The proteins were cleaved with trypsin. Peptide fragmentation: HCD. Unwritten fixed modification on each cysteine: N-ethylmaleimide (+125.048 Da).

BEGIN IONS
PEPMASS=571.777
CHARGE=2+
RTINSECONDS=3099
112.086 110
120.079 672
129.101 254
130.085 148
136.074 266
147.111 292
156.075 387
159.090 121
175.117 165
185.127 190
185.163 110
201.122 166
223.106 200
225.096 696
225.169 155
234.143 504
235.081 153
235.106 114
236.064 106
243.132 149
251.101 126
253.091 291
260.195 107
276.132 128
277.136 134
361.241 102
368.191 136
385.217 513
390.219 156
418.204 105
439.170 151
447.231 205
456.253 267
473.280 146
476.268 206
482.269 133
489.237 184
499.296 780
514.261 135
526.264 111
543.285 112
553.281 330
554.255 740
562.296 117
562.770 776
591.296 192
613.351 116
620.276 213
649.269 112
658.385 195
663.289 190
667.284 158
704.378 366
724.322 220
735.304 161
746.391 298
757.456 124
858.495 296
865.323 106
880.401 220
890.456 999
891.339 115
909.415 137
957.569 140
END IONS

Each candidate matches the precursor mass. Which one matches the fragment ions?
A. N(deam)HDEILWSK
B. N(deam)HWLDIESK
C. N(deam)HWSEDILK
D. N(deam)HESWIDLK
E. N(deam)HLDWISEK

B (N(deam)HWLDIESK). b and y ions matched: 6 for A, 11 for B, 7 for C, 5 for D and 6 for E.

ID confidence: 0.99
Fragment assignments:
* 129.101 = y1-H2O+
* 130.085 = y1-NH3+
* 147.111 = y1+
* 159.090 = imm. W
* 225.096 = a2+
* 234.143 = y2+
* 235.081 = b2-H2O+
* 236.064 = b2-NH3+
* 253.091 = b2+
* 439.170 = b3+
* 476.268 = y4+
* 514.261 = y8++
* 562.770 = precursor-H2O++
* 591.296 = y5+
* 649.269 = b5-H2O+
* 667.284 = b5+
* 704.378 = y6+
* 890.456 = y7+
* 909.415 = b7+